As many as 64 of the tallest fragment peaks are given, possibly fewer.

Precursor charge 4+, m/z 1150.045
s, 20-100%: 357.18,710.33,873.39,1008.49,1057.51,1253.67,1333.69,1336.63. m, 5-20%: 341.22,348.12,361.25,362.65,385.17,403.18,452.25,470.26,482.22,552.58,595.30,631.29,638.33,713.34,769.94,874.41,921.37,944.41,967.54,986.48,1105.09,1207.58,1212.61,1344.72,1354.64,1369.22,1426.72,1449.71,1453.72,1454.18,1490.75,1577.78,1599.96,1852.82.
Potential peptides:
* QLVPTM(ox)C(cam)GMPLNMHLISSMVSDVTMDLQIEAQPSWWSFAK with an M+2 precursor | doubtful
* QLVPTMC(cam)GMPLNMHLISSMVSDVTM(ox)DLQIEAQPSWWSFAK with an M+2 precursor | doubtful
* QLVPTMC(cam)GMPLNMHLISSM(ox)VSDVTMDLQIEAQPSWWSFAK with an M+2 precursor | doubtful
* QLVPTMC(cam)GMPLNM(ox)HLISSMVSDVTMDLQIEAQPSWWSFAK with an M+2 precursor | doubtful
The site of the modification is ambiguous.
Measured neutral mass: 4596.151 Da (M+2 peak)
Assignments under the best match: 1008.49 y8 | 357.18 int(DLQ) | 1336.63 y11 | 1207.58 y10 | 341.22 b3 | 470.26 int(DLQI) | 1449.71 y12 | 348.12 int(TMD) | 452.25 y4 | 1577.78 y13 | 638.33 y5 | 403.18 int(SDVT)

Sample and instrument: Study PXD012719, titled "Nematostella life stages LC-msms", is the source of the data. The sample was sourced from Nematostella vectensis. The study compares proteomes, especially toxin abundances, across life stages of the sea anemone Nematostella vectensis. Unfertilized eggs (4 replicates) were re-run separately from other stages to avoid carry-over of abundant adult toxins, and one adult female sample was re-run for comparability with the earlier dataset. The proteins were cleaved with trypsin. Mass spectrometer Q Exactive, fragmentation HCD.